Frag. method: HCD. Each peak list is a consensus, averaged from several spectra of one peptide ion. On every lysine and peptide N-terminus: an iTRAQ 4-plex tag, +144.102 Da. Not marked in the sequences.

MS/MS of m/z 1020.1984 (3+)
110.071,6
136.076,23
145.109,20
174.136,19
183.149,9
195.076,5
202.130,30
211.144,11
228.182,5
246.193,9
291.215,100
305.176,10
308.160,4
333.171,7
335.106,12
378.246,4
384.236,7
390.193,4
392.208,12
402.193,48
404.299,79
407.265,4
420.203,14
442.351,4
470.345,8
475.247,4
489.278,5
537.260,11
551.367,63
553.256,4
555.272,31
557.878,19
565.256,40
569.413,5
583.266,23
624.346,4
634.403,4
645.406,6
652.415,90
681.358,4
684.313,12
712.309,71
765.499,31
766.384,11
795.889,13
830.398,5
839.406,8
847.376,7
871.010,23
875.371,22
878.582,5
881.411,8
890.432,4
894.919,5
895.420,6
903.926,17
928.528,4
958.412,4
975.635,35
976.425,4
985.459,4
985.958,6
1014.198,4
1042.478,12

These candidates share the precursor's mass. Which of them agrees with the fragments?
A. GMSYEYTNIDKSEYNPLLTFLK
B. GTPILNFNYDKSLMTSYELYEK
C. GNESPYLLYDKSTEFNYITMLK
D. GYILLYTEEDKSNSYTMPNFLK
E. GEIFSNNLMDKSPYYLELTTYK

GMSYEYTNIDKSEYNPLLTFLK, candidate A. Count the b and y ions that match: 21 for A, 2 for B, 3 for C, 4 for D and 2 for E.

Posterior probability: 99%
Assigned peaks: 136.076 immonium Y | 145.109 intact tag | 174.136 a1 | 183.149 internal PL-CO | 202.130 b1 | 211.144 internal PL | 291.215 y1 | 305.176 a2 | 333.171 b2 | 392.208 a3 | 402.193 b3-H2O | 404.299 y2 | 420.203 b3 | 489.278 internal KSE | 551.367 y3 | 555.272 a4 | 565.256 b4-H2O | 583.266 b4 | 634.403 y4-H2O | 652.415 y4 | 684.313 a5 | 712.309 b5 | 765.499 y5 | 795.889 b11++ | 830.398 b12-H2O++ | 839.406 b12++ | 847.376 a6 | 871.010 y12++ | 875.371 b6 | 878.582 y6 | 894.919 b13-H2O++ | 895.420 b13-NH3++ | 903.926 b13++ | 928.528 y13++ | 958.412 b7-H2O | 975.635 y7 | 976.425 b7 | 985.459 b14++ | 985.958 b14++ 13C | 1014.198 parent-H2O+++ | 1042.478 b15++